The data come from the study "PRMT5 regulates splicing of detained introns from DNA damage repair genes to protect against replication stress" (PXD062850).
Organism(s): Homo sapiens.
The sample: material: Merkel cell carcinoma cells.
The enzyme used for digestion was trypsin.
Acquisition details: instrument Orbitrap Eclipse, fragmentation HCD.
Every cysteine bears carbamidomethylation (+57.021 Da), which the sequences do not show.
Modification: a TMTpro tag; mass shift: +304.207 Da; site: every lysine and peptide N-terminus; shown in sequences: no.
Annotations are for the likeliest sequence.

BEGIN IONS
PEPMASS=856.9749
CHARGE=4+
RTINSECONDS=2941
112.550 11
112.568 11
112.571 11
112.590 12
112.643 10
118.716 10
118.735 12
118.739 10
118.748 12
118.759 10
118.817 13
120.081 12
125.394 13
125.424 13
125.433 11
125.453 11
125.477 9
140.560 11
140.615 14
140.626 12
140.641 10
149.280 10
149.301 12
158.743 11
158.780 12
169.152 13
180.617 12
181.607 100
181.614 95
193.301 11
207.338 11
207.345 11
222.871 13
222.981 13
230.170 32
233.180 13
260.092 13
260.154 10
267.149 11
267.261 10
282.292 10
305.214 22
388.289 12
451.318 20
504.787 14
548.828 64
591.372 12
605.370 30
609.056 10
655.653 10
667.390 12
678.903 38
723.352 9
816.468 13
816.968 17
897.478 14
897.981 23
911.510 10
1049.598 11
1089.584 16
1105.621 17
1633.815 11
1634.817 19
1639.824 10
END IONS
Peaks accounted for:
120.081,imm. F
305.214,cleaved tag
451.318,y1
504.787,y6++
548.828,b4++
605.370,b5++
667.390,y3
678.903,b6++
816.468,b8++
816.968,b8++ isotope
897.478,y13++
897.981,y13++ isotope
911.510,y5
1105.621,y7
Best candidate: KETEIFFQPSQGYRPPPFSEK - very likely
Formula: C141[13C]21H245N31[15N]6O43; Monoisotopic mass: 3423.8649 Da; Error: +1.6 ppm; Cleavages seen: 9 of 20; Species: Homo sapiens; Order taken from the database: K1-E4, F7-Q8, P9-R14, P17-F18, S19-E20